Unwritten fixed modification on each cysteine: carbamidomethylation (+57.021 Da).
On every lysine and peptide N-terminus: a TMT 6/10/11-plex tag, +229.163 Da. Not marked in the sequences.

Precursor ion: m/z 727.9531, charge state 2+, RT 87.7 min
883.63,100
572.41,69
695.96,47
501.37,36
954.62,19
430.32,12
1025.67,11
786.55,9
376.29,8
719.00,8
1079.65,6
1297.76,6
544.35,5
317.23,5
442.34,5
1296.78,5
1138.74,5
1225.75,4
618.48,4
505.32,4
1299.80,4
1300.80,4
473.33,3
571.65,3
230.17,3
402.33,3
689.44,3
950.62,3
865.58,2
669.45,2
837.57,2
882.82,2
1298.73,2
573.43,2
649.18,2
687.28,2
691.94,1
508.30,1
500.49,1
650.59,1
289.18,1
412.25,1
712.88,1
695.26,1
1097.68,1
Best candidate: SLAAPPALEK
Match probability: 99%
Elemental formula: C61[13C]8H117N13[15N]2O18 | Monoisotopic mass: 1453.8910 Da | Error: +0.4 ppm | Matched intensity: 78% | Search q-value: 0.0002 | Organism: Homo sapiens | Observed mass: 1453.892 Da
Marked peaks:
y1 376.29
y2 505.32
y3 618.48
y4 689.44
y5 786.55
y6 883.63
y6++ 442.34
y7 954.62
y8 1025.67
y9 1138.74
b1 317.23
b2 430.32
b3 501.37
b4 572.41
b5 669.45
b7 837.57
b8 950.62
b9 1079.65
y6-H2O 865.58
a2 402.33
a3 473.33
a4 544.35
p-H2O++ 719.00
b4 iso1 573.43

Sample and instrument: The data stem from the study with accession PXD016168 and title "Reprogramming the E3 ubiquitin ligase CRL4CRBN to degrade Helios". The sample material stems from Homo sapiens. The sample: run type: fraction series; strain: Jurkat; material: cells; health: T-cell acute lymphoblastic leukemia cell line; time: 4 hours; tmt channels: vehicle (DMSO) x3, ALV1 1 µM, ALV2 1 µM; fraction: 9. The proteins underwent trypsin digestion. Fragmentation was carried out by CID, with Orbitrap Fusion Lumos as the instrument. Low-resolution MS/MS; allow 0.5 m/z on fragment masses.